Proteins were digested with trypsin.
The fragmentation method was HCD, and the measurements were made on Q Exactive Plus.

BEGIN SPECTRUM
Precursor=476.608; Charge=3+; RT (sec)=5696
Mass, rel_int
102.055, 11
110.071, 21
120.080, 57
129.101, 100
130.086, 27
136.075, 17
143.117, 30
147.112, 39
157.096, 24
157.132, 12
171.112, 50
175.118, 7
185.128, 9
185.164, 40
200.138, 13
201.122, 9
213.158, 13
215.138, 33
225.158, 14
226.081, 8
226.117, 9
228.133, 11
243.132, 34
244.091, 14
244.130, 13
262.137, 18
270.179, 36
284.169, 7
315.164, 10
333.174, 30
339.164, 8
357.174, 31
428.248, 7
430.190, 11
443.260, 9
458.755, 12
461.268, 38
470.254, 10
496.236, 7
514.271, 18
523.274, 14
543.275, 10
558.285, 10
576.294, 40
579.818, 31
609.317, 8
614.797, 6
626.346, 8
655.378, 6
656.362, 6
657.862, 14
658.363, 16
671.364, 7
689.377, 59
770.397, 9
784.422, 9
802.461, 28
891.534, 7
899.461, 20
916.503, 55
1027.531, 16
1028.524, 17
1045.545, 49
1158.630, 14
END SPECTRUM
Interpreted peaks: 147.112 = y_1; 262.137 = y_2; 333.174 = y_3; 461.268 = y_4; 576.294 = y_5; 689.377 = y_6; 802.461 = y_7; 916.503 = y_8; 458.755 = y_8++; 1045.545 = y_9; 523.274 = y_9++; 1158.630 = y_10; 579.818 = y_10++; 657.862 = y_12++; 171.112 = b_2; 270.179 = b_3; 626.346 = b_6; 129.101 = y_1-H2O; 130.086 = y_1-NH3; 244.130 = y_2-H2O; 315.164 = y_3-H2O; 443.260 = y_4-H2O; 558.285 = y_5-H2O; 671.364 = y_6-H2O; 1027.531 = y_9-H2O; 1028.524 = y_9-NH3; 514.271 = y_9-H2O++; 609.317 = b_6-NH3; 143.117 = a_2; 157.096 = internal GV; 185.164 = internal VI-CO; 200.138 = internal KA; 213.158 = internal VI; 215.138 = internal IE-CO; 226.081 = internal EN-H2O; 228.133 = internal NL; 243.132 = internal IE; 244.091 = internal EN; 339.164 = internal IEN-H2O; 357.174 = internal IEN; 428.248 = internal LDKA; 430.190 = internal DKAD; 470.254 = internal IENL; 102.055 = imm(E); 658.363 = y_12++ isotope
Top candidate: IGVIENLLDKADK [almost certain]
Monoisotopic mass: 1426.8031 Da | Share of listed intensity explained: 82% | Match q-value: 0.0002 | Precursor neutral mass: 1426.802 Da | Stretches of unproven order: none